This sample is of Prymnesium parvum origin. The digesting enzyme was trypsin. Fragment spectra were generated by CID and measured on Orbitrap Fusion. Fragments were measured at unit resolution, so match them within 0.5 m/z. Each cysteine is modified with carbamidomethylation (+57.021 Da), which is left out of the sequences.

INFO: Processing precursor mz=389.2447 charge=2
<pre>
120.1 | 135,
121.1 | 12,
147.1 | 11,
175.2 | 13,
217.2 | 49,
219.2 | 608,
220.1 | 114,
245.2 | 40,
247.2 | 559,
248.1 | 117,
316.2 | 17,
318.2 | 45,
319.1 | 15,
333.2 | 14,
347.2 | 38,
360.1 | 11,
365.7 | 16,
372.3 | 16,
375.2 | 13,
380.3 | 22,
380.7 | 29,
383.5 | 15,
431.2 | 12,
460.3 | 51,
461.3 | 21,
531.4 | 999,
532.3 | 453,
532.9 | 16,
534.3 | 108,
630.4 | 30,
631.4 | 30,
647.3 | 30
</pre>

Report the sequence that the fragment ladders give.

The precursor ion at m/z 389.2447 carries charge 2+, so its neutral mass is 776.475 Da.

Here is the y series, read from the C-terminus and starting from water plus a proton (19.018):
y1 147.1: +128.1 = K/Q
y3 347.2: +200.1 = maybe A + E, or L/I + S, or T + V; order not shown
y4 460.3: +113.1 = L/I
y5 531.4: +71.1 = A
y6 630.4: +99.0 = V
Gap between the last y ion and the whole peptide (MH+): 147.1 = F

Here is the b series, read from the N-terminus and starting from a proton (1.007):
b2 247.2: +246.2 = maybe D + M, or F + V, or M(+15.99) + V; order not shown
b3 318.2: +71.0 = A
b4 431.2: +113.0 = L/I
b6 631.4: +200.2 = maybe A + E, or L/I + S, or T + V; order not shown
Gap between the last b ion and the whole peptide (MH+, less water): 128.1 = K/Q

What the steps support is FVAL{200.2}(K/Q); they leave the rest open. Leu and Ile weigh the same, so both are written L.

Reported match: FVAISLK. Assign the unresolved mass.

200.2 Da is SL, whose residues add up to 200.116.
The whole peptide comes to 776.480 Da, against 776.475 measured.

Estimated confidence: near certain
Identified fragments: 147.1 [y1] | 347.2 [y3] | 460.3 [y4] | 531.4 [y5] | 630.4 [y6] | 247.2 [b2] | 318.2 [b3] | 431.2 [b4] | 631.4 [b6] | 219.2 [a2] | 380.3 [p-H2O++] | 461.3 [y4 13C] | 532.3 [y5 13C]